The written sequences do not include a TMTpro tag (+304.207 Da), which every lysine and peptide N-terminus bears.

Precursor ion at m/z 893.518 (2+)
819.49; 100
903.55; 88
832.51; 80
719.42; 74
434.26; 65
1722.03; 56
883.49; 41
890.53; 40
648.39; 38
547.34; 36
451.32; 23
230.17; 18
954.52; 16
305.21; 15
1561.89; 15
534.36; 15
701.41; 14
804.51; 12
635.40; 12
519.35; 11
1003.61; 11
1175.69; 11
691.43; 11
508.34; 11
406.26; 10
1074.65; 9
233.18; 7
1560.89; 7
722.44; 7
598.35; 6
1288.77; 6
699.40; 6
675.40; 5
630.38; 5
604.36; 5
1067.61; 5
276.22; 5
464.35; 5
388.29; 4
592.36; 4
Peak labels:
| m/z | ion |
|---|---|
| 451.32 | y1 |
| 598.35 | y2 |
| 699.40 | y3 |
| 883.49 | y5 |
| 954.52 | y6 |
| 1067.61 | y7 |
| 434.26 | b1 |
| 547.34 | b2 |
| 648.39 | b3 |
| 719.42 | b4 |
| 832.51 | b5 |
| 903.55 | b6 |
| 534.36 | y2-CH4SO |
| 635.40 | y3-CH4SO |
| 722.44 | y4-CH4SO |
| 819.49 | y5-CH4SO |
| 890.53 | y6-CH4SO |
| 1003.61 | y7-CH4SO |
| 1074.65 | y8-CH4SO |
| 1175.69 | y9-CH4SO |
| 1288.77 | y10-CH4SO |
| 630.38 | b3-H2O |
| 701.41 | b4-H2O |
| 406.26 | a1 |
| 519.35 | a2 |
| 691.43 | a4 |
| 804.51 | a5 |
| 305.21 | cleaved tag |
Ranking:
* EITALAPSTM[+15.9949]K 99%
PTMs: oxidation on M10
Elemental formula: C66[13C]14H138N14[15N]4O24S
Calculated monoisotopic mass: 1785.0203 Da
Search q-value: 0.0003

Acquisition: Source species: Mus musculus. The sample: strain: C57BL/6J; genotype: wild type; mixed in run: ages 6, 15, 24 and 30 months. Digestion was done with trypsin. MS/MS acquired on Orbitrap Fusion Lumos.